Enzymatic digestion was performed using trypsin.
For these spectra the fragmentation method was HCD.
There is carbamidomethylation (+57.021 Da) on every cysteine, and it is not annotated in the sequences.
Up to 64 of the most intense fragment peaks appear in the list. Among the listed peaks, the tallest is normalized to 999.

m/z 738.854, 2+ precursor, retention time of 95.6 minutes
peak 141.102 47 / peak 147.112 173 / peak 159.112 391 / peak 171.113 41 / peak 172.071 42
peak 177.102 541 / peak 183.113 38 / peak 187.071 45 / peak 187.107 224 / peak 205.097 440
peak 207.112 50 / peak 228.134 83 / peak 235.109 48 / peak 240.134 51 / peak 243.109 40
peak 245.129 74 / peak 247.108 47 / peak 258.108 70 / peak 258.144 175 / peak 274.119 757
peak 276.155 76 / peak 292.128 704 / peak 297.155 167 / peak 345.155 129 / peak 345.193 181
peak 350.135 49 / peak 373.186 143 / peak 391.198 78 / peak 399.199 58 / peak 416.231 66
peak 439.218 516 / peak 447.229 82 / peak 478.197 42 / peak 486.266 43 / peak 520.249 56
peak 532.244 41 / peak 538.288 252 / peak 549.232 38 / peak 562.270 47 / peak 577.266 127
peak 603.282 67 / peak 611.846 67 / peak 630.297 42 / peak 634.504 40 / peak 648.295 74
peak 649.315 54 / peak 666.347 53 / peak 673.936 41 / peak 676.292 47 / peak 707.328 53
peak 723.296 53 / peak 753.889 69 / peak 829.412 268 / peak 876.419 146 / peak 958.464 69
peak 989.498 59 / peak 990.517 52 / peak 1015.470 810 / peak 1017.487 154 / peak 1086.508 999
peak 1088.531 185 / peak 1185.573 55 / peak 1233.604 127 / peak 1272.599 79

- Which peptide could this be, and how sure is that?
  - GFSVAGEYQVYEK (99%)

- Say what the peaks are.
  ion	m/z
y1	147.112
internal SV-28	159.112
internal VA	171.113
a2	177.102
internal GE	187.071
internal SV	187.107
b2	205.097
internal FS-28	207.112
internal QV	228.134
internal FS	235.109
internal AGE	258.108
y2-18	258.144
b3-18	274.119
y2	276.155
b3	292.128
internal GEY	350.135
b4-18	373.186
b4	391.198
y3	439.218
y4	538.288
b7	648.295
y5-17	649.315
y5	666.347
y6	829.412
y7	958.464
y8	1015.470
y9	1086.508
y10	1185.573
y11	1272.599

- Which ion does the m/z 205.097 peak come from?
  m/z 205.097 corresponds to b2, i.e. the first 2 residues (GF), charge 1+.